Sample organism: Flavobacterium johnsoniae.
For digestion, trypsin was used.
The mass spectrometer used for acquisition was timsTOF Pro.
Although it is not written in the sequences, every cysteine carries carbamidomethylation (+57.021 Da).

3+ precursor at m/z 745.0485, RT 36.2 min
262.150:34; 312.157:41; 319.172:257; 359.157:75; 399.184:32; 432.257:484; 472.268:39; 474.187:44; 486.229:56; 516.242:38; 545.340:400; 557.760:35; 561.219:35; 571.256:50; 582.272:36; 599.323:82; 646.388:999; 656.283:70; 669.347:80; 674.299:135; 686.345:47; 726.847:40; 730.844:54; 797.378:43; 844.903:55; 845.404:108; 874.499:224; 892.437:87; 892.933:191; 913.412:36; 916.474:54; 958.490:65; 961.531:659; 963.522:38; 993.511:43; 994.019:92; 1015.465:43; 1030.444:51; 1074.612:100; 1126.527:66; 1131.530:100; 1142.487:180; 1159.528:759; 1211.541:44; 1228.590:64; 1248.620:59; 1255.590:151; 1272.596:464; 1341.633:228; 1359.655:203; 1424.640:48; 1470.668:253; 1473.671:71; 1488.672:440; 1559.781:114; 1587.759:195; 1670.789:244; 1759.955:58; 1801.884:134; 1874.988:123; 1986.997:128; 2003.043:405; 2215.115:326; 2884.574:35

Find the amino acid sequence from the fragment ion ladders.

The neutral mass is 2232.124 Da for the 3+ precursor at m/z 745.0485.

Reading the y ions from the C-terminus, with water plus a proton (19.018) as the start:
y2 262.150: +243.132 = possibly D + K, or R + S (order not shown)
y3 319.172: +57.022 = G
y4 432.257: +113.085 = L/I
y5 545.340: +113.083 = L/I
y6 646.388: +101.048 = T
y8 874.499: +228.111 = possibly D + L/I, or E + V, or M + P (order not shown)
y9 961.531: +87.032 = S
y10 1074.612: +113.081 = L/I
y 1759.955: +685.343 = an unread stretch
y 1874.988: +115.033 = D
y 2003.043: +128.055 = Q
Interval from the last y ion to the full peptide (MH+): 230.09 = possibly E + T (order not shown)

b series, N-terminal residue first, counted from a proton (1.007):
b 359.157: +358.150 = an unread stretch
b 474.187: +115.030 = D
b 561.219: +87.032 = S
b 674.299: +113.080 = L/I
b 1159.528: +485.229 = an unread stretch
b 1272.596: +113.068 = L/I
b 1488.672: +216.076 = possibly D + T, or E + S (order not shown)
b 1587.759: +99.087 = V
b 1801.884: +214.125 = possibly L/I + T (order not shown)

The complement of y 874.499 lies 129.03 from b 1488.672: E

That gives <gap 230.09>QDSL<gap 485.229>LSEVTLLG<gap 243.132>; these steps do not settle the rest. I and L are not distinguished.

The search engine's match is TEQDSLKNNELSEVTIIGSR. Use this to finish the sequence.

Gap 230.09 -> TE (230.090)
Gap 485.229 -> KNNE (485.223)
Gap 243.132 -> SR (243.133)
Calculated mass 2232.123 Da; observed 2232.124 Da.

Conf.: 0.99
Identified fragments: 262.150 is y2+, 319.172 is y3+, 359.157 is b3+, 432.257 is y4+, 472.268 is y9-H2O++, 474.187 is b4+, 486.229 is internal KNNE, 545.340 is y5+, 561.219 is b5+, 571.256 is b10-H2O++, 646.388 is y6+, 656.283 is b6-H2O+, 674.299 is b6+, 844.903 is b15++, 845.404 is b15++ isotope, 874.499 is y8+, 892.437 is b16-H2O++, 892.933 is b16-NH3++, 961.531 is y9+, 993.511 is y18-NH3++, 994.019 is y18-NH3++ isotope, 1074.612 is y10+, 1131.530 is a10+, 1142.487 is b10-NH3+, 1159.528 is b10+, 1255.590 is b11-NH3+, 1272.596 is b11+, 1341.633 is b12-H2O+, 1359.655 is b12+, 1470.668 is b13-H2O+, 1488.672 is b13+, 1587.759 is b14+, 1670.789 is b15-H2O+, 1759.955 is y16+, 1801.884 is b16+, 1874.988 is y17+, 2003.043 is y18+